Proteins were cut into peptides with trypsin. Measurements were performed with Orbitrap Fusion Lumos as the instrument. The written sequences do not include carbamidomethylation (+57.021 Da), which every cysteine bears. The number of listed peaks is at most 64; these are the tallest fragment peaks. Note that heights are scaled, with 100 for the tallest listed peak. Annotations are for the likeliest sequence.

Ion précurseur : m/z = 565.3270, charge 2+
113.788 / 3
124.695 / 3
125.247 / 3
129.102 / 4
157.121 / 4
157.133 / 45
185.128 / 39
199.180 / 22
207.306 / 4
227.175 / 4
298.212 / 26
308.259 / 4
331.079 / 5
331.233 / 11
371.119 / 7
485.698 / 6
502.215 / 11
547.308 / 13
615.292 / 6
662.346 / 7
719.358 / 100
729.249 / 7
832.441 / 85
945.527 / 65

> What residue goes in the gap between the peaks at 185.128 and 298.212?
gap=113.084; residue=leucine or isoleucine (L/I); residue mass=113.084

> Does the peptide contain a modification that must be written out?
No reportable modification.

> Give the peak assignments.
719.358 y(7)
832.441 y(8)
945.527 y(9)
157.133 a(2)
185.128 b(2)
298.212 b(3)
199.180 IL-CO internal
547.308 y(5)
331.233 y(3)
129.102 y(1)-H2O
227.175 IL internal

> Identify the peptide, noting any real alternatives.
AILIGDSEIAK (secure, 99%)

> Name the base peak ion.
Ion y(7) is the peak at m/z 719.358: the last 7 residues (GDSEIAK), charge 1+.